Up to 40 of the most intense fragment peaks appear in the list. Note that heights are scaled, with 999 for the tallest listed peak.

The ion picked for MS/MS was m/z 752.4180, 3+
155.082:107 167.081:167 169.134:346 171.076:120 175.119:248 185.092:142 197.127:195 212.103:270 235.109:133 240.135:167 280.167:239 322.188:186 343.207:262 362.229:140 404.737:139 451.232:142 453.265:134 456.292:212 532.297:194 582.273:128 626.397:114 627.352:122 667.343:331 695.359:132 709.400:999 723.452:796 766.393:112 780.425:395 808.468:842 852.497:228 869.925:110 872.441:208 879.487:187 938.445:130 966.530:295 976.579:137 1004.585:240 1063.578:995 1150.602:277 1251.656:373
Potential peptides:
1. LRQPVDVPVTSPSVLTEVYR (99%)
PTMs: none
Calculated mass: 2254.2321 Da
Precursor mass error: +0.0 ppm
Intensity explained: 61%
From protein: Anthranilate synthase component 1 (trpE, Q1LIH6)
Protein's organism: Cupriavidus metallidurans
Order not shown by the fragments: L1-D6, T16-Y19
Peak assignments:
167.081: int. SP-18
169.134: int. PV-28
175.119: y1
185.092: int. SP
197.127: int. PV
404.737: b7^2
453.265: b8^2
532.297: y9^2
667.343: y5
709.400: b6
780.425: y6
808.468: b7
879.487: y7
966.530: y8
1004.585: b9
1063.578: y9
1150.602: y10
1251.656: y11
Likely also present: IAHEMLQDIDKETVDFEPNYDGSEKEPGILPAR [z=5] - b3 322.188, y3 343.207, b4 451.232, y4 456.292, b5 582.273, y6 626.397, b6 695.359, y7 723.452, y8 852.497, b8 938.445

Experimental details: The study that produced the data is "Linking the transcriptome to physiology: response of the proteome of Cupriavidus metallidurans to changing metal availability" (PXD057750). Sample origin: Cupriavidus metallidurans CH34. The enzyme used for digestion was trypsin. Mass spectrometer: Orbitrap Exploris 480. Fragmentation method: HCD.